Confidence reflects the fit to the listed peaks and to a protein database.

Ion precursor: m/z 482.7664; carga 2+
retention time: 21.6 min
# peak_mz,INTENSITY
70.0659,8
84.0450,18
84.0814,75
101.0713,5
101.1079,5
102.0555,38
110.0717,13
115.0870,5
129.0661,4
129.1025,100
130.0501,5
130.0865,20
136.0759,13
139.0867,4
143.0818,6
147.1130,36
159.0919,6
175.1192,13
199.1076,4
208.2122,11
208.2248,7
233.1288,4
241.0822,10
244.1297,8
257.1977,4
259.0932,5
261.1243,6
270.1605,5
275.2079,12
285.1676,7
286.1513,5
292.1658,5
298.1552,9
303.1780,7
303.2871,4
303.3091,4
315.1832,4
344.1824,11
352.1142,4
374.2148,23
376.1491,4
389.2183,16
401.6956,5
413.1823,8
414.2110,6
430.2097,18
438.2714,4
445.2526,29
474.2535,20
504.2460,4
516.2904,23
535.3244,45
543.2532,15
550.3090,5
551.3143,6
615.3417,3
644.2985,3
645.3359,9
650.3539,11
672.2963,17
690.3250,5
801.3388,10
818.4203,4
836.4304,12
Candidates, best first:
  KWDPYKK (99%)
Mods: none; Calculated monoisotopic mass: 963.5178 Da; Cleavages seen: 6 of 6; From protein: Fibrinogen beta chain (Fgb, Q8K0E8); Measured neutral mass: 963.518 Da; Order taken from the database: none
Assigned peaks: 147.1130 (y1 +K), 275.2079 (y2 +K), 438.2714 (y3 +Y), 535.3244 (y4 +P), 650.3539 (y5 +D), 836.4304 (y6 +W), 315.1832 (b2 +KW), 430.2097 (b3 +D), 690.3250 (b5 +PY), 818.4203 (b6 +K), 129.1025 (y1-H2O), 130.0865 (y1-NH3), 257.1977 (y2-H2O), 298.1552 (b2-NH3), 413.1823 (b3-NH3), 101.1079 (a1), 474.2535 (prec-NH3²⁺), 376.1491 (internal-DPY), 389.2183 (internal-PYK), 504.2460 (internal-DPYK), 70.0659 (imm(P)), 84.0814 (imm(K-NH3)), 136.0759 (imm(Y)), 159.0919 (imm(W))
Further peaks fit a co-eluting peptide: RQEEEEEAAAQR/3 at m/z 482.56, with 175.1192 (y1), 285.1676 (b2), 303.1780 (y2), 374.2148 (y3), 414.2110 (b3), 445.2526 (y4), 516.2904 (y5), 543.2532 (b4), 645.3359 (y6), 672.2963 (b5), 801.3388 (b6)

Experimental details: organism=Mus musculus. enzyme=trypsin. The data were collected using HCD fragmentation.